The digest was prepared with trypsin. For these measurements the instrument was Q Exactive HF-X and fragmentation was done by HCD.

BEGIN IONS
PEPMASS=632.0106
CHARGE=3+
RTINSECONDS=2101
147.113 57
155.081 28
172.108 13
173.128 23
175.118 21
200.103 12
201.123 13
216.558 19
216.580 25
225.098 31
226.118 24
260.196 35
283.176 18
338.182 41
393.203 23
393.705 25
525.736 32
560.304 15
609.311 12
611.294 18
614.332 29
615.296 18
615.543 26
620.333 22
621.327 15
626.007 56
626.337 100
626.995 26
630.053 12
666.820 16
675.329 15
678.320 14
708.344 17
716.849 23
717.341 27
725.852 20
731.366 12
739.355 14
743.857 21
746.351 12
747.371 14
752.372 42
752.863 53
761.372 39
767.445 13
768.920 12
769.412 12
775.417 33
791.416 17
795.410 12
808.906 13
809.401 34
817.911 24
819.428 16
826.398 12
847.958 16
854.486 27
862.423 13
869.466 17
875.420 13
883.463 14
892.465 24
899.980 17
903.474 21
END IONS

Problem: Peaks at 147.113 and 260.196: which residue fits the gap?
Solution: Between the peaks lies a gap of 113.083, matching leucine or isoleucine (L/I), for which the residue mass is 113.084.

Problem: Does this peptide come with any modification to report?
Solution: No, nothing to report.

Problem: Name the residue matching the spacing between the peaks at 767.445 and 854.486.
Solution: The peaks are 87.041 apart, matching serine (S) with residue mass 87.032.

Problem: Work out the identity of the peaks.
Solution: y1 = 147.113, y2 = 260.196, y7 = 775.417, y8 = 903.474, y15²⁺ = 847.958, b2 = 200.103, b7 = 767.445, b8 = 854.486, b10²⁺ = 560.304, b12²⁺ = 675.329, b13²⁺ = 725.852, b14²⁺ = 761.372, b15²⁺ = 817.911, b11-NH3²⁺ = 609.311, b12-NH3²⁺ = 666.820, b13-H2O²⁺ = 716.849, b13-NH3²⁺ = 717.341, b14-H2O²⁺ = 752.372, b14-NH3²⁺ = 752.863, b15-H2O²⁺ = 808.906, b15-NH3²⁺ = 809.401, a2 = 172.108, parent-H2O³⁺ = 626.007, parent-NH3³⁺ = 626.337, internal LS-CO = 173.128, internal LS = 201.123, internal SH = 225.098, internal LSH = 338.182

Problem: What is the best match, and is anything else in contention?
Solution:
#1 QAQARVLSHQDDTALLK (very strong)

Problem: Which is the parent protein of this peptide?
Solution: Cullin-5 (Cul5, Q9D5V5), residues 75 to 91.

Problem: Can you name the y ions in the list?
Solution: y1, y2, y7, y8 and y15.

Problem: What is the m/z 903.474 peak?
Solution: The ion at m/z 903.474 is y8, corresponding to the last 8 residues (QDDTALLK), charge 1+.